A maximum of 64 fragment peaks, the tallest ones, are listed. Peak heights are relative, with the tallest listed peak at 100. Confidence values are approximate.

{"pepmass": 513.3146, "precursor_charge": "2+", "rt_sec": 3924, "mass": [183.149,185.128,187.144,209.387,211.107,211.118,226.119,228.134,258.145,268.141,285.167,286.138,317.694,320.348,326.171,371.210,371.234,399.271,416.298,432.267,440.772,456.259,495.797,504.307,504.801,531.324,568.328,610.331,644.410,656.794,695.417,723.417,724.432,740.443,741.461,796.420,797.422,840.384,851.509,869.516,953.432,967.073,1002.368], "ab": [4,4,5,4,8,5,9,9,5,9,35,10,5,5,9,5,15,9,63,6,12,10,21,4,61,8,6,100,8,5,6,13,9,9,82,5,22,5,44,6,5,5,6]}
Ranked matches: {"GARPIDLKR": "almost certain, 99%"}
Molecular formula: C44H80N16O12
Monoisotopic mass: 1024.6142 Da
Precursor error: +0.5 ppm
Explained intensity: 72%
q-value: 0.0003
From protein: Chaperonin GroEL (groEL, Q8KF02)
Position in protein: 110-118
Neutral mass: 1024.615 Da
Termini: one end was not made by the enzyme
Stretches of unproven order: G1-R3
Peak annotations:
416.298,y3
531.324,y4
644.410,y5
741.461,y6
371.234,y6^2
285.167,b3
610.331,b6
723.417,b7
851.509,b8
399.271,y3-17
724.432,y6-17
440.772,y7-17^2
268.141,b3-17
695.417,a7
504.307,prec-18^2
504.801,prec-17^2
326.171,internal PID

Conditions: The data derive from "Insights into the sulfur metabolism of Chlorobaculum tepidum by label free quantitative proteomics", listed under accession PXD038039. Sampled organism(s): Chlorobaculum tepidum TLS. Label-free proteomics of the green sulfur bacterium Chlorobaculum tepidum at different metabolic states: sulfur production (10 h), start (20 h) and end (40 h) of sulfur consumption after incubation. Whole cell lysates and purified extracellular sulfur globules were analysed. Conditions of this sample: material: whole cell lysate; time: 40 hours post incubation. Proteins were digested with trypsin. The data were collected using HCD fragmentation.